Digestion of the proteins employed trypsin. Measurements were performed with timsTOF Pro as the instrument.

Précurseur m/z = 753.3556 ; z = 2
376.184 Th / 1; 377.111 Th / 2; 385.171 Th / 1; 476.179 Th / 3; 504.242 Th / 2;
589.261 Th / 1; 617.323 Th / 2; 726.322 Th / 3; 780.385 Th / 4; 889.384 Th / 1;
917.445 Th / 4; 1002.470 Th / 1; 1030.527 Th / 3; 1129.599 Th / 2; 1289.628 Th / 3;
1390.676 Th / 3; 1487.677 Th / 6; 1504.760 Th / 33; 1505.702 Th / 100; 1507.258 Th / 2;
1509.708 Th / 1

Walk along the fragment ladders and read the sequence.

The precursor ion (m/z 753.3556, charge 2+) has a neutral mass of 1504.697 Da.

In the y series, reading runs from the C-terminus and begins at water plus a proton (19.018):
y 376.184: +357.166 = a stretch of undetermined residues
y 504.242: +128.058 = Q
y 617.323: +113.081 = L/I
y 780.385: +163.062 = Y
y 917.445: +137.060 = H
y 1030.527: +113.082 = L/I
y 1129.599: +99.072 = V
y 1289.628: +160.029 = C(+57.02)
y 1390.676: +101.048 = T
The gap from the last y ion to the whole peptide (MH+) is 115.03, which corresponds to D

b-ion series, N-terminus onward, starting at 1.007 (a proton):
b 377.111: +376.104 = a stretch of undetermined residues
b 476.179: +99.068 = V
b 589.261: +113.082 = L/I
b 726.322: +137.061 = H
b 889.384: +163.062 = Y
b 1002.470: +113.086 = L/I

Combined: DTC[Carbamidomethyl]VLHYLQ[357.166 Da]. These steps give only the mass of each gap. I and L are not distinguished.

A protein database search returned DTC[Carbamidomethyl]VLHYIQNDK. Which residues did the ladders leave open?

The gap of 357.166 is NDK, calculated 357.165.
Whole peptide: calculated 1504.698 Da, measured 1504.697.

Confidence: very high, 99%
Assigned peaks: y3 376.184; b3 377.111; b4 476.179; y4 504.242; b5 589.261; y5 617.323; b6 726.322; y6 780.385; b7 889.384; y7 917.445; b8 1002.470; y8 1030.527; y9 1129.599; y10 1289.628; y11 1390.676; prec 1505.702